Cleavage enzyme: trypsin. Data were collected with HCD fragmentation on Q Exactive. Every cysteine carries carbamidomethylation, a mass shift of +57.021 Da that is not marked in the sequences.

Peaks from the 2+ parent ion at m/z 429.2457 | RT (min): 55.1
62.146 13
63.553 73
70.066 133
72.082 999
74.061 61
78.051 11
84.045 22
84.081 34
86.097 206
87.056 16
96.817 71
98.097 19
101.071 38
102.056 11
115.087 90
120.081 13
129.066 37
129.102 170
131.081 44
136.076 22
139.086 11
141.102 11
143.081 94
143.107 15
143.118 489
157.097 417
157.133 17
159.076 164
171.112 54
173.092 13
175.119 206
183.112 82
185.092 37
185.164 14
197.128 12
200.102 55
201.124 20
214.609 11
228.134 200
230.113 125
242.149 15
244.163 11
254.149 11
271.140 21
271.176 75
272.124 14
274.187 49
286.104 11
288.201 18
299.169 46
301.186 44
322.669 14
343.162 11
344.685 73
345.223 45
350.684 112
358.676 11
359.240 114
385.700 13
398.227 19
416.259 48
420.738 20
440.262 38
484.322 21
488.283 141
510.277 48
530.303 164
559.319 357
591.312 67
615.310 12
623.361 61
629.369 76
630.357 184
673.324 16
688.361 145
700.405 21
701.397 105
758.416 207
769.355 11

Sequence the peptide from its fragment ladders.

For the precursor at m/z 429.2457 in charge state 2+, the neutral mass is 856.477 Da.

y series from the C-terminal end, starting value H2O + H+ (19.018):
y1 175.119: +156.101 = R
y2 288.201: +113.082 = L/I
y3 359.240: +71.039 = A
y4 488.283: +129.043 = E
y5 559.319: +71.036 = A
y6 630.357: +71.038 = A
y7 701.397: +71.040 = A
y8 758.416: +57.019 = G
What remains between the final y ion and the whole peptide (MH+)? 99.07 = V

Reading the b ions from the N-terminus, with a proton (1.007) as the start:
b(n) 157.097: +156.090 = perhaps R, or G + V (order unknown)
b(n) 228.134: +71.037 = A
b(n) 299.169: +71.035 = A

Peptide match VGAAAEAIR; calc. mass 856.477 Da. These steps cannot tell L from I.

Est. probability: 99%
Fragment annotation:
- 72.082: imm(V)
- 157.097: b2
- 559.319: y5
- 758.416: y8
- 86.097: imm(L/I)
- 175.119: y1
- 228.134: b3
- 630.357: y6
- 129.102: a2
- 488.283: y4
- 359.240: y3
- 701.397: y7
- 143.081: int(AA)
- 115.087: int(AA-CO)
- 271.176: y2-NH3
- 200.102: int(GAA)
- 299.169: b4
- 101.071: int(GA-CO)
- 129.066: int(GA)
- 84.045: imm(E-H2O)
- 271.140: int(GAAA)
- 288.201: y2
- 272.124: int(AAE)
- 102.056: imm(E)
- 343.162: int(AAAE)
- 139.086: b2-H2O